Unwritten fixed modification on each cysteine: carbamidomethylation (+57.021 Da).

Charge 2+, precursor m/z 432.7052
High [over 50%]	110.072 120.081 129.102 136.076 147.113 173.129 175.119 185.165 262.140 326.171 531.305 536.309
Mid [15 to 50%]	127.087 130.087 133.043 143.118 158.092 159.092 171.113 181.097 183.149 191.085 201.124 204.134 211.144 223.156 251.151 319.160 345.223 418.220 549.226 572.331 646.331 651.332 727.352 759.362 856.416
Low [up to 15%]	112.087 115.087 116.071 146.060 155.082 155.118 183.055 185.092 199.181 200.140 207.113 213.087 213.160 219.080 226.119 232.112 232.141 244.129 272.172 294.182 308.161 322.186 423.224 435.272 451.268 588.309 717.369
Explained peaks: 175.12 -> y1 | 418.22 -> y3 | 531.31 -> y4 | 646.33 -> y5 | 717.37 -> y6 | 219.08 -> b2 | 158.09 -> y1-NH3 | 155.08 -> b2-CH4SO | 191.09 -> a2 | 112.09 -> R-NH3 immonium | 159.09 -> W immonium
Leading candidate: M[+15.9949]ADLGWR (confidence 0.55) / MSDLGWR (confidence 0.45)
The fragments do not clearly separate these candidates.
Neutral mass: 863.396 Da

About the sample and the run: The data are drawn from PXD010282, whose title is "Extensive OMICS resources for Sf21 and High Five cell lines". Species in the dataset: Spodoptera frugiperda and Trichoplusia ni. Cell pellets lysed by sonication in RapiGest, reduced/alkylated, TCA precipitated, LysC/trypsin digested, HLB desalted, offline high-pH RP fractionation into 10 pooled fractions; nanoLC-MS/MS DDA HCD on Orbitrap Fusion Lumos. Recorded for this sample: strain: Sf21; material: cells; extract: tryptic peptides, high pH reversed-phase prefractionated; method: MaxQuant Andromeda peak list, HCD FTMS. Proteolysis was carried out with trypsin. Fragment m/z values are singly charged equivalents where a charge could be assigned, and as recorded otherwise.